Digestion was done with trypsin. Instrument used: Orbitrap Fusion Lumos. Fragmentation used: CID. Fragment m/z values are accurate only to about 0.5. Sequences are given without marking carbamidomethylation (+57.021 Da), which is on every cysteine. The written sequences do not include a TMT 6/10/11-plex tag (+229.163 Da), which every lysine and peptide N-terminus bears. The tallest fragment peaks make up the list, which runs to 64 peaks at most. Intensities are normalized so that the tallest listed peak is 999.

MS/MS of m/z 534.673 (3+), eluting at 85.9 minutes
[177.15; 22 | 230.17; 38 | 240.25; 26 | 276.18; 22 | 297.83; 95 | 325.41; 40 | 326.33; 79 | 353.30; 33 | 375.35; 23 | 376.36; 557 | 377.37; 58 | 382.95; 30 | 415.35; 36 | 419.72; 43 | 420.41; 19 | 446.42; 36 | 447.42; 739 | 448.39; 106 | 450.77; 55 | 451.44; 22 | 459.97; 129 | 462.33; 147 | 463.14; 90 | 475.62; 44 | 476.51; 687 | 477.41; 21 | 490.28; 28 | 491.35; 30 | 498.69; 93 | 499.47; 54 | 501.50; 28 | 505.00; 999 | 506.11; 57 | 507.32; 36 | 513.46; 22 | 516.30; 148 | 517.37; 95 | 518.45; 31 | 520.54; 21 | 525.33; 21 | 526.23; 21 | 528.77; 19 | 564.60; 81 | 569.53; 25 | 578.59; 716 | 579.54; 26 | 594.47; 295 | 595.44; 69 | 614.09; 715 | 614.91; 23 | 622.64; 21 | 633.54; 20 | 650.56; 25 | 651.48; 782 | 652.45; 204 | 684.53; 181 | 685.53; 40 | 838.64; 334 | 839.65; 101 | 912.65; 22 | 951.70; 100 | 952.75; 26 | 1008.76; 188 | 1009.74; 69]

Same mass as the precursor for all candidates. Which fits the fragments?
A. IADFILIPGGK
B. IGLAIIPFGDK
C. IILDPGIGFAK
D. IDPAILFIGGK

Final answer: C, IILDPGIGFAK. Matched b and y ion counts: 3 for A, 3 for B, 14 for C and 3 for D.

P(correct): 99%
Peak annotations: 297.83 [y3++], 326.33 [y4++], 376.36 [y1], 377.37 [y1 isotope], 447.42 [y2], 448.39 [y2 isotope], 459.97 [y7++], 476.51 [b7++], 505.00 [b8++], 569.53 [b3], 578.59 [b9++], 594.47 [y3], 595.44 [y3 isotope], 614.09 [b10++], 651.48 [y4], 652.45 [y4 isotope], 684.53 [b4], 685.53 [b4 isotope], 838.64 [b6], 839.65 [b6 isotope], 951.70 [b7], 952.75 [b7 isotope], 1008.76 [b8], 1009.74 [b8 isotope]